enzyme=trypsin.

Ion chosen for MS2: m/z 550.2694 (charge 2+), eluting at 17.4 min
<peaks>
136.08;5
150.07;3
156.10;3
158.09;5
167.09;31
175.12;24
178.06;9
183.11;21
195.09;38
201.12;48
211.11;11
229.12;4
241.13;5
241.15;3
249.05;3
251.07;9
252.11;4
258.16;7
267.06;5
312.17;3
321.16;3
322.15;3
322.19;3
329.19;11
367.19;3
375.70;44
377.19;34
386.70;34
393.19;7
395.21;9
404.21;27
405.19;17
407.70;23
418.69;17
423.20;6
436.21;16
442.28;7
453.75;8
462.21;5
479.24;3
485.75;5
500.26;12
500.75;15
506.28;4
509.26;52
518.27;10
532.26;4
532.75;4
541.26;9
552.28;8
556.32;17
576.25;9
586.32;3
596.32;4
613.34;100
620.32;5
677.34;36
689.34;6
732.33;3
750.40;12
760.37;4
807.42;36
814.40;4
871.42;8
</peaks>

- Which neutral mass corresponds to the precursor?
  Applying (m/z − 1.00728) × 2 yields 1098.524 Da.

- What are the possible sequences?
  EVGHGNLAM[Oxidation]R
Assignment confidence: very strong
Runners-up: -

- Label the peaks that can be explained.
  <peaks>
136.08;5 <unassigned>
150.07;3 <unassigned>
156.10;3 <unassigned>
158.09;5 <y1-NH3>
167.09;31 <unassigned>
175.12;24 <y1>
178.06;9 <unassigned>
183.11;21 <unassigned>
195.09;38 <unassigned>
201.12;48 <a2>
211.11;11 <b2-H2O>
229.12;4 <b2>
241.13;5 <unassigned>
241.15;3 <unassigned>
249.05;3 <unassigned>
251.07;9 <unassigned>
252.11;4 <internal GHG>
258.16;7 <y2-CH4SO>
267.06;5 <unassigned>
312.17;3 <unassigned>
321.16;3 <unassigned>
322.15;3 <y2>
322.19;3 <unassigned>
329.19;11 <y3-CH4SO>
367.19;3 <unassigned>
375.70;44 <y7-CH4SO²⁺>
377.19;34 <unassigned>
386.70;34 <unassigned>
393.19;7 <y3>
395.21;9 <a4>
404.21;27 <y8-CH4SO²⁺>
405.19;17 <b4-H2O>
407.70;23 <y7²⁺>
418.69;17 <unassigned>
423.20;6 <b4>
436.21;16 <y8²⁺>
442.28;7 <y4-CH4SO>
453.75;8 <y9-CH4SO²⁺>
462.21;5 <b5-H2O>
479.24;3 <unassigned>
485.75;5 <y9²⁺>
500.26;12 <unassigned>
500.75;15 <unassigned>
506.28;4 <y4>
509.26;52 <unassigned>
518.27;10 <p-CH4SO²⁺>
532.26;4 <unassigned>
532.75;4 <unassigned>
541.26;9 <p-H2O²⁺>
552.28;8 <unassigned>
556.32;17 <y5-CH4SO>
576.25;9 <b6-H2O>
586.32;3 <unassigned>
596.32;4 <unassigned>
613.34;100 <y6-CH4SO>
620.32;5 <y5>
677.34;36 <y6>
689.34;6 <b7-H2O>
732.33;3 <unassigned>
750.40;12 <y7-CH4SO>
760.37;4 <b8-H2O>
807.42;36 <y8-CH4SO>
814.40;4 <y7>
871.42;8 <y8>
</peaks>

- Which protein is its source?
  Polyribonucleotide nucleotidyltransferase (pnp, A0A918UKU3, Echinicola pacifica), residues 404 to 413; the same sequence is also encoded elsewhere (other genes: 1).

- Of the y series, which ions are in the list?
  y1, y2, y3, y4, y5, y6, y7, y8 and y9.